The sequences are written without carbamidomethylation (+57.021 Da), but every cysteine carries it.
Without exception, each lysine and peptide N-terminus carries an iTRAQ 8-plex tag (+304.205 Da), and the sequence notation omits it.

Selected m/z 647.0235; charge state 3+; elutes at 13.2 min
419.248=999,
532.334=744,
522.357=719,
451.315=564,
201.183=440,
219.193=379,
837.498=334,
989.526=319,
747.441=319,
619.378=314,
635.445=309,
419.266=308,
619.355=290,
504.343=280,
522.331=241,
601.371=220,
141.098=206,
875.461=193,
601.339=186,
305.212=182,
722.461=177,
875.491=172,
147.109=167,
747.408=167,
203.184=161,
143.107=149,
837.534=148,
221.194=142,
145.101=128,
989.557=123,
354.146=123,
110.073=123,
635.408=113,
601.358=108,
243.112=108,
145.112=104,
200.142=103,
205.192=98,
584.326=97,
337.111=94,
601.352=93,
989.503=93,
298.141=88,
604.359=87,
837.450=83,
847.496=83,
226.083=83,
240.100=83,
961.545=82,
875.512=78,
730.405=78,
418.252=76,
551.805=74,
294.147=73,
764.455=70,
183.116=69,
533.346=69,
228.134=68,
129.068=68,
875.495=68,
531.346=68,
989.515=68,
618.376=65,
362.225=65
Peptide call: NLSQQNLN[Deamidated]SLAK - 98%
Mods: deamidation on N8; Elemental formula: C69[13C]14H143N23[15N]2O27; Monoisotopic mass: 1938.0996 Da; Precursor error: -26.2 ppm; Bonds covered: 11 of 11; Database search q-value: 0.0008; Stretches of unproven order: none
Peak identities:
419.248=999 b1,
532.334=744 b2,
522.357=719 y2,
451.315=564 y1,
201.183=440 n/a,
219.193=379 n/a,
837.498=334 y5,
989.526=319 b6,
747.441=319 b4,
619.378=314 b3,
635.445=309 y3,
419.266=308 n/a,
619.355=290 n/a,
504.343=280 a2,
522.331=241 n/a,
601.371=220 n/a,
141.098=206 n/a,
875.461=193 n/a,
601.339=186 n/a,
305.212=182 tag ion,
722.461=177 y4,
875.491=172 b5,
147.109=167 n/a,
747.408=167 n/a,
203.184=161 n/a,
143.107=149 n/a,
837.534=148 n/a,
221.194=142 n/a,
145.101=128 n/a,
989.557=123 n/a,
354.146=123 n/a,
110.073=123 n/a,
635.408=113 n/a,
601.358=108 b3-18,
243.112=108 internal QN,
145.112=104 n/a,
200.142=103 internal NL-28,
205.192=98 n/a,
584.326=97 n/a,
337.111=94 n/a,
601.352=93 n/a,
989.503=93 n/a,
298.141=88 n/a,
604.359=87 n/a,
837.450=83 n/a,
847.496=83 a5,
226.083=83 n/a,
240.100=83 n/a,
961.545=82 a6,
875.512=78 n/a,
730.405=78 b4-17,
418.252=76 n/a,
551.805=74 n/a,
294.147=73 n/a,
764.455=70 n/a,
183.116=69 n/a,
533.346=69 b2 13C,
228.134=68 internal NL,
129.068=68 n/a,
875.495=68 n/a,
531.346=68 n/a,
989.515=68 n/a,
618.376=65 n/a,
362.225=65 n/a

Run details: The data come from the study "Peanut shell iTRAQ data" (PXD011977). This sample is of Arachis hypogaea origin. The sample: run type: fraction series; material: shell; extract: high-pH reversed-phase peptide fraction; itraq channels: mixed treatment conditions. Proteins were proteolysed with trypsin. Note that the instrument was TripleTOF 5600.